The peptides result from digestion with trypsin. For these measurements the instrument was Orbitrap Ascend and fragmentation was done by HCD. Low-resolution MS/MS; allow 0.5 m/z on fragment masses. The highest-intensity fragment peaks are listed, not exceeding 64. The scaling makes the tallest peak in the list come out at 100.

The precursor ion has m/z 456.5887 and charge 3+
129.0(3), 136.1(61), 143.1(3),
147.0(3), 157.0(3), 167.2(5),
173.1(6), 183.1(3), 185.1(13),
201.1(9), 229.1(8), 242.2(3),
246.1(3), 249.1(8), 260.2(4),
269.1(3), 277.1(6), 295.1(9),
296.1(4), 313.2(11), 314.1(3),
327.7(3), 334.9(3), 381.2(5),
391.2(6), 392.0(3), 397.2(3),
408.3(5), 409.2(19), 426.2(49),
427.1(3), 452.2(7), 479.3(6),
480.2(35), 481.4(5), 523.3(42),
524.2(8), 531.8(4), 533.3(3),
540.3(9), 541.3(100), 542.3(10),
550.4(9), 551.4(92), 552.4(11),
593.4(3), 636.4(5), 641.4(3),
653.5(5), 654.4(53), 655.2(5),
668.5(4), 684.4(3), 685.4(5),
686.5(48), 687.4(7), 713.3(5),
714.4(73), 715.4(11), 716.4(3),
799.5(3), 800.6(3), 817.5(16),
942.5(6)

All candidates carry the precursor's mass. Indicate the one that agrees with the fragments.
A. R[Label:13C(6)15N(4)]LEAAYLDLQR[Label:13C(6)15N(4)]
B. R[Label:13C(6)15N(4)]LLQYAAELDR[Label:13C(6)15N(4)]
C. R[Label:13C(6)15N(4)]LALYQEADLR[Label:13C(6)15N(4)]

Option A: R[Label:13C(6)15N(4)]LEAAYLDLQR[Label:13C(6)15N(4)].

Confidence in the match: confident, 99%
Explained peaks: 136.1 [imm Y], 167.2 [y1-H2O], 185.1 [y1], 295.1 [y2-H2O], 313.2 [y2], 327.7 [y5++], 381.2 [a3], 391.2 [b3-H2O], 408.3 [y3-H2O], 409.2 [b3 or y6++], 426.2 [y3], 427.1 [y3 isotope], 480.2 [b4 or y8++], 523.3 [y4-H2O or a5], 533.3 [b5-H2O], 541.3 [y4], 542.3 [y4 isotope], 551.4 [b5], 552.4 [b5 isotope], 636.4 [y5-H2O], 654.4 [y5], 655.2 [y5 isotope], 714.4 [b6], 715.4 [b6 isotope], 817.5 [y6], 942.5 [b8]